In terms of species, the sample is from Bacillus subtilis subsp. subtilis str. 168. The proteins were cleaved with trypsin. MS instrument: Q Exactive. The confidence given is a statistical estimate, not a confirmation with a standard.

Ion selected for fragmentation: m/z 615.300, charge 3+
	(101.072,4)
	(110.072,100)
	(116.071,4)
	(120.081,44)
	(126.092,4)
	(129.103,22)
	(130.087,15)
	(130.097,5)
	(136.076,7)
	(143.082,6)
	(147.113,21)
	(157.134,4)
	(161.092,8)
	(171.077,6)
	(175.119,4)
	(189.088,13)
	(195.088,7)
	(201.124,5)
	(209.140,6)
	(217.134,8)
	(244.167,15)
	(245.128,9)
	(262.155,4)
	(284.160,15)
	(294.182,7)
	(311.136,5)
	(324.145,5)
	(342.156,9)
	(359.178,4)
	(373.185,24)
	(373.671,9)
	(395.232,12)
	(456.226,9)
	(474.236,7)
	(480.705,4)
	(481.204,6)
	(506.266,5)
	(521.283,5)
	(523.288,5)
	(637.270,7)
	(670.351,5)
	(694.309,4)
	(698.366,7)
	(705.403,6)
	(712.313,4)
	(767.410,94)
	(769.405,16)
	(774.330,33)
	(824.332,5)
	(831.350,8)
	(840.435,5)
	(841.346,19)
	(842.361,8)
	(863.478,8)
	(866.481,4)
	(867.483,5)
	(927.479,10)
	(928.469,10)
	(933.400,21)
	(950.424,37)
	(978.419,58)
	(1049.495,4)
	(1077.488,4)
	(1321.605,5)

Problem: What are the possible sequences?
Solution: FGHQQNEHVPFQTFK [0.99]

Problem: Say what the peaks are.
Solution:
- 101.072: imm(Q)
- 110.072: imm(H)
- 120.081: imm(F)
- 129.103: y1-H2O
- 130.087: y1-NH3
- 147.113: y1
- 195.088: internal GH
- 217.134: internal PF-CO
- 245.128: internal PF
- 294.182: y2
- 324.145: b3-H2O
- 342.156: b3
- 373.185: internal PFQ
- 395.232: y3
- 474.236: internal PFQT
- 480.705: b8-H2O++
- 481.204: b8-NH3++
- 506.266: y4-NH3
- 523.288: y4
- 670.351: y5
- 694.309: b6-H2O
- 712.313: b6
- 767.410: y6
- 824.332: b7-NH3
- 866.481: y7
- 950.424: a8
- 978.419: b8
- 1049.495: a9
- 1077.488: b9
- 1321.605: b11

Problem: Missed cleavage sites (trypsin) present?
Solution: None present.